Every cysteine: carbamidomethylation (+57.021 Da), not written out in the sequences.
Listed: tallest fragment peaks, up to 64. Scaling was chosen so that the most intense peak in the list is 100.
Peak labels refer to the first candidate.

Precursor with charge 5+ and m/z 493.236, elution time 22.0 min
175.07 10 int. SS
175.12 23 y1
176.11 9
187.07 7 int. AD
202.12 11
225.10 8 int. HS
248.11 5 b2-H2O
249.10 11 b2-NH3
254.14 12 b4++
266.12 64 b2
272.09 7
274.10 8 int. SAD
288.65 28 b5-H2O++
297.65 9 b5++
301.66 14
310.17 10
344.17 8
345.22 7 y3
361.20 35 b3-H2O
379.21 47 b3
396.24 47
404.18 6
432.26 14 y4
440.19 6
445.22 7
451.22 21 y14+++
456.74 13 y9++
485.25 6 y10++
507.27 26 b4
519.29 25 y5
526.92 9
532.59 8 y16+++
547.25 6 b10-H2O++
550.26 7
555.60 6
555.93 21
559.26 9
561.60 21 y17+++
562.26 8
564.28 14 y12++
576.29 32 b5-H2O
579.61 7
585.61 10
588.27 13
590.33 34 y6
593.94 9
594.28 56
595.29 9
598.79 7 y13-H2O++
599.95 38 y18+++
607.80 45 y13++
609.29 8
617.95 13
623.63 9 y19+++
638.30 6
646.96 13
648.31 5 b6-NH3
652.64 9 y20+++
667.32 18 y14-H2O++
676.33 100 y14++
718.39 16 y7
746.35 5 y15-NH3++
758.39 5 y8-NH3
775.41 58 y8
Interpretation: HQLQSADSSR[Deamidated]HSGTGHGQASSAVR - 75% / HQLQSADSSRHSGTGHGQASSAVR with an M+1 precursor - 10%
Deamidation and a 13C precursor both add about 1 Da.
Source protein: Filaggrin (FLG, P20930) | Protein positions: 712-735 | Species: Homo sapiens

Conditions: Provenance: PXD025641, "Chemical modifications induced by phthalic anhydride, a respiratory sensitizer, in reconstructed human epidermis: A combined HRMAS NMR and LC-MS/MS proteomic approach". Species: Homo sapiens. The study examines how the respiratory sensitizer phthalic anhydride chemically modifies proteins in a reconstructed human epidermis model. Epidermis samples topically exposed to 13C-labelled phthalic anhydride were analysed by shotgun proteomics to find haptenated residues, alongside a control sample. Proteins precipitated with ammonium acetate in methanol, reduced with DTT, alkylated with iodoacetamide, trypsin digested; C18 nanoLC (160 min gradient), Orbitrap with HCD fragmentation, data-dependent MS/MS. Recorded for this sample: material: reconstructed human epidermis. Digestion protease: trypsin. Source instrument: Q Exactive HF.